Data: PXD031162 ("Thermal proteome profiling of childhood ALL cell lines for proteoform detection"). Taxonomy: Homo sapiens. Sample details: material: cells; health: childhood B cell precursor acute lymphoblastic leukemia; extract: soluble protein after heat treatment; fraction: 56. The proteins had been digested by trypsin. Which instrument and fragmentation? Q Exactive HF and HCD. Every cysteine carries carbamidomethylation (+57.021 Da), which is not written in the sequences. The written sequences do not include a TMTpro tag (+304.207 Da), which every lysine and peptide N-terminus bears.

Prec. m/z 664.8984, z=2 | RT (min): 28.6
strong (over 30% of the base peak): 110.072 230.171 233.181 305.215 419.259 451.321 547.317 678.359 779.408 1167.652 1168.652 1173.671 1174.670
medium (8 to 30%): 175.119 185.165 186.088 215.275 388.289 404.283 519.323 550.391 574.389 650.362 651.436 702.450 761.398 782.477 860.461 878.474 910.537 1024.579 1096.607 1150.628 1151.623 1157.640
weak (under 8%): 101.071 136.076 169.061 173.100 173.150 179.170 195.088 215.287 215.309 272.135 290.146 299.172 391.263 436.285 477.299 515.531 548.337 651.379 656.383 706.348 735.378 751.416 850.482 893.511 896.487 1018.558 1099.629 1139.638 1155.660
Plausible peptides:
1) NAGMTVK (prob. 95%)
PTMs: only the fixed ones
Chemical formula: C45[13C]14H103N11[15N]4O16S
Precursor mass error: +3.3 ppm
Precursor neutral mass: 1327.782 Da
Termini: one end was not made by the enzyme
Fragment ions:
451.32: y1
550.39: y2
651.44: y3
782.48: y4
910.54: y6
419.26: b1
547.32: b3
678.36: b4
779.41: b5
878.47: b6
893.51: y6-NH3
761.40: b5-H2O
860.46: b6-H2O
391.26: a1
519.32: a3
650.36: a4
751.42: a5
850.48: a6
656.38: p-NH3++
305.22: whole tag